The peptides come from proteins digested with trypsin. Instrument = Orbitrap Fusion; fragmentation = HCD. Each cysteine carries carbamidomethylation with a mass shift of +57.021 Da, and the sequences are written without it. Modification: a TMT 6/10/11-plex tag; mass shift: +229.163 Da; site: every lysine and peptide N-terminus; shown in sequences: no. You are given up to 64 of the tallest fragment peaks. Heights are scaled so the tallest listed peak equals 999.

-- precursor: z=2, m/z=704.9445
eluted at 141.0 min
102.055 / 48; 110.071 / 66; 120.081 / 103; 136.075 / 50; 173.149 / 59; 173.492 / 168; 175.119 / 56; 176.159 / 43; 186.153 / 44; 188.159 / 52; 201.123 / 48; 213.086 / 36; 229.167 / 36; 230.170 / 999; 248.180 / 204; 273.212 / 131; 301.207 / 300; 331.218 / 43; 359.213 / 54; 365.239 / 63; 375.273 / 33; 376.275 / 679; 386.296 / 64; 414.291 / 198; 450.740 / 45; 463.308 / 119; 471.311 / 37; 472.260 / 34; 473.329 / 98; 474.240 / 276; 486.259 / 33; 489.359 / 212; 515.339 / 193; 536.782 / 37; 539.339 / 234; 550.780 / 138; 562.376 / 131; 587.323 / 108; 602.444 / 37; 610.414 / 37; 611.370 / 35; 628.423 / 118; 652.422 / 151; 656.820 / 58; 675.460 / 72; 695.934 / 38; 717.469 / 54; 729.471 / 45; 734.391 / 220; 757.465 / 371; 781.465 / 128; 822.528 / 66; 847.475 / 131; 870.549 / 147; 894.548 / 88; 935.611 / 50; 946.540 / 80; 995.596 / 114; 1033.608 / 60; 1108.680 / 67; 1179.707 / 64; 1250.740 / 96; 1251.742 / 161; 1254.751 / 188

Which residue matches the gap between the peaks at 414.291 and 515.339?
gap=101.048; residue=threonine (T); residue mass=101.048

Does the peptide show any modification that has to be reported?
Modifications to report: none.

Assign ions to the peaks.
102.055 is immonium E; 136.075 is immonium Y; 230.170 is whole tag; 273.212 is a_1; 301.207 is b_1; 376.275 is y_1; 386.296 is a_2; 414.291 is b_2; 515.339 is b_3; 539.339 is y_2; 610.414 is b_4-H2O; 628.423 is b_4; 652.422 is y_3; 695.934 is precursor-H2O^2; 729.471 is a_5; 757.465 is b_5; 781.465 is y_4; 870.549 is b_6; 894.548 is y_5; 995.596 is y_6; 1033.608 is b_7; 1108.680 is y_7

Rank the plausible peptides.
ALTLEIYK, 99%
Likely interfering peptide: EDLFIVSK (2+), giving 463.308 is y_2; 474.240 is b_2; 562.376 is y_3; 587.323 is b_3; 675.460 is y_4; 734.391 is b_4; 822.528 is y_5; 847.475 is b_5; 935.611 is y_6; 946.540 is b_6